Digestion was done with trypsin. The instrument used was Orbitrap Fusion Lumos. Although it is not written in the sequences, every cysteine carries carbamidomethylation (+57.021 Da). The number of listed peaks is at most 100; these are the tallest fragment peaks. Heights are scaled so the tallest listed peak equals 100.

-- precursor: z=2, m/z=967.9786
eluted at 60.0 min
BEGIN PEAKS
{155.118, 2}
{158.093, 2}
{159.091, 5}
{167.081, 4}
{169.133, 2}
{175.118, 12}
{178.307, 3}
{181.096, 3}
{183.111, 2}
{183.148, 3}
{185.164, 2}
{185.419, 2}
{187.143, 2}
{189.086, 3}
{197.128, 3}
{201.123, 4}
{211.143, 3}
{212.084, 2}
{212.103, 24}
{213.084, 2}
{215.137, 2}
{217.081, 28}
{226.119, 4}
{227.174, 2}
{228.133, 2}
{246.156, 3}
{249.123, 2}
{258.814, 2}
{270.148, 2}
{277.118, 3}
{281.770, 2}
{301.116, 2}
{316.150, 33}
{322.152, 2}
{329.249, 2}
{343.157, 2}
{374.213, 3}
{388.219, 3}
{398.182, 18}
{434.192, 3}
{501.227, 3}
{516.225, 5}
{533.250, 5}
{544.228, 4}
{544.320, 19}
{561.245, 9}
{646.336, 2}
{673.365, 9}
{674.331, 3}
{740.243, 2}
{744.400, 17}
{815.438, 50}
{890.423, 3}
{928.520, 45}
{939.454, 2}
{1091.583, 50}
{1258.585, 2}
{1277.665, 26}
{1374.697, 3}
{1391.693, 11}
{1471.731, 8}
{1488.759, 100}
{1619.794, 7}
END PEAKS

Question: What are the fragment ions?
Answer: 175.118 (y1), 246.156 (y2), 374.213 (y3), 544.320 (y5), 673.365 (y6), 744.400 (y7), 815.438 (y8), 928.520 (y9), 1091.583 (y10), 1277.665 (y11), 1391.693 (y12), 1488.759 (y13), 1619.794 (y14), 217.081 (b2), 316.150 (b3), 158.093 (y1-17), 1471.731 (y13-17), 189.086 (a2), 212.103 (int. PN), 398.182 (int. PNW), 561.245 (int. PNWY), 674.331 (int. PNWYI), 159.091 (Imm-W)

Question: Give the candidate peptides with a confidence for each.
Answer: TDVMPNWYIAAEGLQAR
Conf.: secure

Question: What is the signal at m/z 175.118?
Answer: That peak, m/z 175.118, is y1: the last residue (R), charge 1+.

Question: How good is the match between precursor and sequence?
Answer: Referenced to the computed m/z of 967.9751, the error is +3.6 ppm.